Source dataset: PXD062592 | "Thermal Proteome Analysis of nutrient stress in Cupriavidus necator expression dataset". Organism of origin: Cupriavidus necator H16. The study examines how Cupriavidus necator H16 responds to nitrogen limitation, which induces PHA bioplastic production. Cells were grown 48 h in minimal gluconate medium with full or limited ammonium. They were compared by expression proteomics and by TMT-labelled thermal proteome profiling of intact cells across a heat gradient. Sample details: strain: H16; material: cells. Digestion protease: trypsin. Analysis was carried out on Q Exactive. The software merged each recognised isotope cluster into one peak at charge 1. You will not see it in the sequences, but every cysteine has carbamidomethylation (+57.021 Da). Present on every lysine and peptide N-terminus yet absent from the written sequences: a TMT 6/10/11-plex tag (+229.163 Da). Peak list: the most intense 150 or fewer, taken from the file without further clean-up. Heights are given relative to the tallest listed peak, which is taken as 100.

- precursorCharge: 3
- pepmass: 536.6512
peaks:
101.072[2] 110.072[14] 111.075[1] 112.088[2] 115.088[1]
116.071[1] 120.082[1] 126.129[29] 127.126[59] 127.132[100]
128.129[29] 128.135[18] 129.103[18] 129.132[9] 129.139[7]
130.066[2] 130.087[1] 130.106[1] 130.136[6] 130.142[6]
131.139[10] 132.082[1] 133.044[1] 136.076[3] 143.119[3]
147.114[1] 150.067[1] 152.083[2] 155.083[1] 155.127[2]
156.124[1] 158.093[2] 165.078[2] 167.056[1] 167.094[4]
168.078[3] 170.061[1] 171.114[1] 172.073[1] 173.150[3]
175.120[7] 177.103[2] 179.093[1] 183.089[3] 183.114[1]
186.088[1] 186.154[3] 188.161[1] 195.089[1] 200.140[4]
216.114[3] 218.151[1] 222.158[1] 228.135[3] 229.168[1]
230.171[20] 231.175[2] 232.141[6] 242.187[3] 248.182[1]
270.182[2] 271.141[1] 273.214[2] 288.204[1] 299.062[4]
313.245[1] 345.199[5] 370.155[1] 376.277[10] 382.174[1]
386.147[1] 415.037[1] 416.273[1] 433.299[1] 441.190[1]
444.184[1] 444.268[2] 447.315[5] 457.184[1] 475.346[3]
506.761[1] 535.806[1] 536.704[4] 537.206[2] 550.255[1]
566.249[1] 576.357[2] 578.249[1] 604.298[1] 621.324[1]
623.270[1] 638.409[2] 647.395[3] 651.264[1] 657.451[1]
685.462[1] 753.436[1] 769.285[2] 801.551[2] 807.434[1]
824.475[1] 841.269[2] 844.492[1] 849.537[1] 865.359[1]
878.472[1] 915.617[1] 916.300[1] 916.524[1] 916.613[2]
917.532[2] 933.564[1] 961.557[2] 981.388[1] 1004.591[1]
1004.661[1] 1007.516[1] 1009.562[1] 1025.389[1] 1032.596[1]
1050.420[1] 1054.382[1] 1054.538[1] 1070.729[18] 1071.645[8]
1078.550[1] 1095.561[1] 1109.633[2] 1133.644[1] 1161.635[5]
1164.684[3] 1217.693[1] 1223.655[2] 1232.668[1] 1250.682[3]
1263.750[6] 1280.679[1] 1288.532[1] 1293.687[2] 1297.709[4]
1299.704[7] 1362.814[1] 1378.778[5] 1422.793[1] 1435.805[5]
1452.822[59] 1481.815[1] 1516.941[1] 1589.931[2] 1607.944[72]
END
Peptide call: DVCKAEAK
Reliability: 90%
Cleavages seen: 7 of 7
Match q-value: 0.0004
From protein: Conserved hypothetical periplasmic protein (H16_B0584, Q0K3P3)
Protein's organism: Cupriavidus necator
Neutral mass: 1606.932 Da
Order taken from the database: none
Peak annotations: reporter ion = 126.129, reporter ion = 127.126, reporter ion = 127.132, reporter ion = 128.129, reporter ion = 128.135, reporter ion = 129.132, reporter ion = 129.139, reporter ion = 130.136, reporter ion = 130.142, reporter ion = 131.139, imm(C(cam)) = 133.044, whole tag = 230.171, whole tag isotope = 231.175, b1 = 345.199, y1 = 376.277, a2 = 416.273, b2 = 444.268, y2 = 447.315, y3 = 576.357, b3 = 604.298, y4 = 647.395, a4 = 933.564, b4 = 961.557, y5 = 1004.661, b5 = 1032.596, a6 = 1133.644, b6 = 1161.635, y6 = 1164.684, b7 = 1232.668, y7 = 1263.750, precursor = 1607.944